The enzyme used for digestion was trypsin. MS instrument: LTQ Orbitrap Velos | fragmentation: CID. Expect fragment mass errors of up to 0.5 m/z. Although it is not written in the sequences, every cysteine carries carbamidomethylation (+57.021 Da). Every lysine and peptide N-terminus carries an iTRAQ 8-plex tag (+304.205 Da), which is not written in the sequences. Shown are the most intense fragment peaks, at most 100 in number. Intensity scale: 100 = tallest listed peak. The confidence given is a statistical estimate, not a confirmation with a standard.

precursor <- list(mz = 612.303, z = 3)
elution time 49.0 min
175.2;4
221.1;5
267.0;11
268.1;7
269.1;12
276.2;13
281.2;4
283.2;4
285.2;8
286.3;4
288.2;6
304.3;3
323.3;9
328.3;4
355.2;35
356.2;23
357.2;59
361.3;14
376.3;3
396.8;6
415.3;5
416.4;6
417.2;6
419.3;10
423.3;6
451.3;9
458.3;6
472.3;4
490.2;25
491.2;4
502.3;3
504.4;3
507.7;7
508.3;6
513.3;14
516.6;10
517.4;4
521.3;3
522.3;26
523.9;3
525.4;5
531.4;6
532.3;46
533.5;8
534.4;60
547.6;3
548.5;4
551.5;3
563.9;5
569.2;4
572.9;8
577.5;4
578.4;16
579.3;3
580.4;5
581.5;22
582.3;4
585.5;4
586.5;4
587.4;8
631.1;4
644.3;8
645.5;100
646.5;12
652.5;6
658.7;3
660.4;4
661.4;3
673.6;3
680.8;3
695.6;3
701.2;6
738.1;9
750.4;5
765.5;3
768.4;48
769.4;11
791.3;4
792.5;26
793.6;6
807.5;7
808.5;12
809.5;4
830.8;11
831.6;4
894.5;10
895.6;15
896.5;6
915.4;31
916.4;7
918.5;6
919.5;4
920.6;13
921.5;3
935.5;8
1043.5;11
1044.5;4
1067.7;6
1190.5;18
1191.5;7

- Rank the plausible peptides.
  NLIFQM[+15.9949]YDEGER (prob. 99%)

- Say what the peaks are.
  175.2 y1; 304.3 y2; 323.3 b3²⁺; 361.3 y3; 419.3 b1; 458.3 y7²⁺; 490.2 y4; 491.2 y4 isotope; 504.4 a2; 513.3 y8-H2O²⁺; 522.3 y8²⁺; 532.3 b2; 533.5 b2 isotope; 534.4 b6²⁺; 645.5 b3; 646.5 b3 isotope; 738.1 b9²⁺; 768.4 y6; 769.4 y6 isotope; 792.5 b4; 793.6 b4 isotope; 830.8 b11²⁺; 915.4 y7; 916.4 y7 isotope; 920.6 b5; 921.5 b5 isotope; 1043.5 y8; 1044.5 y8 isotope; 1067.7 b6; 1190.5 y9; 1191.5 y9 isotope

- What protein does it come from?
  Structural maintenance of chromosomes flexible hinge domain containing 1 (Smchd1, A0A8I6GAU4, Rattus norvegicus), residues 1154 to 1165.

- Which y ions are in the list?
  y1, y2, y3, y4, y6, y7, y8 and y9.